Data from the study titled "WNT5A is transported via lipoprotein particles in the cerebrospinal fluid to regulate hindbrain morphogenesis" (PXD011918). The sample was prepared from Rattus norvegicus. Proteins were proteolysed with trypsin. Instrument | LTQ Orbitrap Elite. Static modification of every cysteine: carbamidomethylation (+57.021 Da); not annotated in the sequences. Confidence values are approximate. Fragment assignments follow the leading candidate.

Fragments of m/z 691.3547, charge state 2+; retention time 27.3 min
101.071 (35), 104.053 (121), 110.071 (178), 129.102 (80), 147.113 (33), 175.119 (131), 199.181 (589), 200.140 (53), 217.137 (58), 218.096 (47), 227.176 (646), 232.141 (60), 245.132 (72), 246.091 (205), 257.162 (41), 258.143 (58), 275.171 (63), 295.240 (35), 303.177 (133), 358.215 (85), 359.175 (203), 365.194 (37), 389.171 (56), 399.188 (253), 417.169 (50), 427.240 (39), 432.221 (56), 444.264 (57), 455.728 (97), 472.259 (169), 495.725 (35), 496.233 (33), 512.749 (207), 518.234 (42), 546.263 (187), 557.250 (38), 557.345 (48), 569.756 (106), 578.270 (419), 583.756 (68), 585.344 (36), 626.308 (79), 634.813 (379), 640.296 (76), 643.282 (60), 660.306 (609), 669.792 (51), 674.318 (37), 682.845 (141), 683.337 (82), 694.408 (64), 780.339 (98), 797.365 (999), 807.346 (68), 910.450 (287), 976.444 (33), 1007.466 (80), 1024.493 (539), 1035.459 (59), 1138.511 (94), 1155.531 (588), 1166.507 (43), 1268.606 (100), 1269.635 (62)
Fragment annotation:
m/z 175.119: y1 +R
m/z 232.141: y2 +G
m/z 303.177: y3 +A
m/z 432.221: y4 +E
m/z 546.263: y5 +N
m/z 660.306: y6 +N
m/z 797.365: y7 +H
m/z 399.188: y7²⁺
m/z 910.450: y8 +L
m/z 455.728: y8²⁺
m/z 1024.493: y9 +N
m/z 512.749: y9²⁺
m/z 1155.531: y10 +M
m/z 578.270: y10²⁺
m/z 1268.606: y11 +L
m/z 634.813: y11²⁺
m/z 227.176: b2 +IL
m/z 358.215: b3 +M
m/z 472.259: b4 +N
m/z 585.344: b5 +L
m/z 643.282: y6-NH3
m/z 780.339: y7-NH3
m/z 1007.466: y9-NH3
m/z 1138.511: y10-NH3
m/z 569.756: y10-NH3²⁺
m/z 199.181: a2
m/z 444.264: a4
m/z 557.345: a5
m/z 682.845: prec-NH3²⁺
m/z 217.137: int LM-CO
m/z 218.096: int MN-CO
m/z 245.132: int LM
m/z 246.091: int MN
m/z 359.175: int LMN
m/z 365.194: int NLH
m/z 496.233: int MNLH
m/z 104.053: Imm-M
m/z 110.071: Imm-H
Sequence: ILMNLHNNEAGR (99%)
Chemical formula: C57H96N20O18S; Error: +1.2 ppm; Intensity explained: 86%; Cleavages seen: 11 of 11; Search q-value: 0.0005; Taxon: Rattus norvegicus; Measured neutral mass: 1380.695 Da